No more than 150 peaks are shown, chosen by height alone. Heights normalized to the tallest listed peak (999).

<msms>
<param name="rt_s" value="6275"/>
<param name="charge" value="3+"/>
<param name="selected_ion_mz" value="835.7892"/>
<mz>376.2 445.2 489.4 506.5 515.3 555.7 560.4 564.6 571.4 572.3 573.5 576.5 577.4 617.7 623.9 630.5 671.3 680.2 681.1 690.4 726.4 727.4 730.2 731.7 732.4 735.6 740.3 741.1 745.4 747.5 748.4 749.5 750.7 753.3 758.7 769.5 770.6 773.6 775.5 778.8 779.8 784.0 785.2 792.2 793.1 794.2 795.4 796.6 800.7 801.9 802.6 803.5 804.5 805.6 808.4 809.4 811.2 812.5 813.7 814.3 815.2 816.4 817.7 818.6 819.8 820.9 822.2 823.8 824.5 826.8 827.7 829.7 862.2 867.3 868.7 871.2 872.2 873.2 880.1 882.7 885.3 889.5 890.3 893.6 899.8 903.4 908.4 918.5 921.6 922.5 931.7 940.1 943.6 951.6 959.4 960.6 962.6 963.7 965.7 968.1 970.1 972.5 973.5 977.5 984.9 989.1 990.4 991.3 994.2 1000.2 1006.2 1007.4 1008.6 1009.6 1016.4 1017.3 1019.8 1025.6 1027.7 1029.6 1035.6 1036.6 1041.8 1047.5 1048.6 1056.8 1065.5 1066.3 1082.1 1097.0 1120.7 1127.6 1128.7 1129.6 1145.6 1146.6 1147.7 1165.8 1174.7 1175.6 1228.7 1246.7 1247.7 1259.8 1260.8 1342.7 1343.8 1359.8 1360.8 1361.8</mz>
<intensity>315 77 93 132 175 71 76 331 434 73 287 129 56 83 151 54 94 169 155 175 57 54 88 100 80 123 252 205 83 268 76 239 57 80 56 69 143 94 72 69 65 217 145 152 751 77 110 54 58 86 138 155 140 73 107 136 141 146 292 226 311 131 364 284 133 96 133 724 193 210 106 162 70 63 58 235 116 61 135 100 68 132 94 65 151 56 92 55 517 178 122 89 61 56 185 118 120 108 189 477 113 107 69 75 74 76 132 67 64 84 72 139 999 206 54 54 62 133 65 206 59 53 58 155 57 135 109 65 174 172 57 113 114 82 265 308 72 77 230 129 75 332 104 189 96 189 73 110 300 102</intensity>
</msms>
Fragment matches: y1 +K(tmt) = 376.2; y2 +L = 489.4; y3 +S = 576.5; y4 +N = 690.4; y5 +G = 747.5; y7 +SS = 921.6; y8 +S = 1008.6; y9 +H = 1145.6; y10 +T = 1246.7; y10^2 = 623.9; y11 +L = 1359.8; y12^2 +V = 730.2; y13^2 +S = 773.6; y18^2 = 968.1; y19^2 +D = 1025.6; y20^2 +I = 1082.1; b3 +(tmt)-LID = 571.4; b5 +SS = 745.4; b7 +GS = 889.5; b8 +A = 960.6; b9 +S = 1047.5; b10 +V = 1146.6; b11 +L = 1259.8; b12 +T = 1360.8; b13^2 +H = 749.5; b14^2 +S = 793.1; b16^2 +SS = 880.1; b18^2 +GN = 965.7; b20^2 +SL = 1065.5; y9-H2O = 1127.6; y10-H2O = 1228.7; b9-H2O = 1029.6; b10-H2O or y9-NH3 = 1128.7; b3 iso1 = 572.3; y3 iso1 = 577.4; y5 iso1 = 748.4; y7 iso1 = 922.5; y8 iso1 = 1009.6; b9 iso1 = 1048.6; b10 iso1 = 1147.7; y10 iso1 = 1247.7; b11 iso1 = 1260.8; b12 iso1 = 1361.8
Best match: (tmt)-LIDSSGSASVLTHSSSGNSLK(tmt), probability 99%
Modified residues: a TMT 6/10/11-plex tag on the N-terminus and a TMT 6/10/11-plex tag on K21; Elemental formula: C100[13C]8H183N27[15N]2O38; Theoretical neutral mass: 2504.3488 Da; Precursor mass error: -1.2 ppm; Share of listed intensity explained: 41%; Bond coverage: 17 of 20; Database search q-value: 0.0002; Source protein: Oxysterol-binding protein-related protein 9 (OSBPL9, Q96SU4); Taxon: Homo sapiens; Observed mass: 2504.346 Da; Residues whose order the peaks leave open: G6-S7

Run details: The sample was sourced from Homo sapiens. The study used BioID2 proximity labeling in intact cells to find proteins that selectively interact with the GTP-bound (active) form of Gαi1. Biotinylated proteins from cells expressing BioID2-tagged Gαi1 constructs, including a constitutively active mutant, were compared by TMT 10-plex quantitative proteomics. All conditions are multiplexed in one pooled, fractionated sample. Digestion enzyme: trypsin. Data were collected with CID fragmentation on Orbitrap Fusion. Fragment tolerance: 0.5 m/z.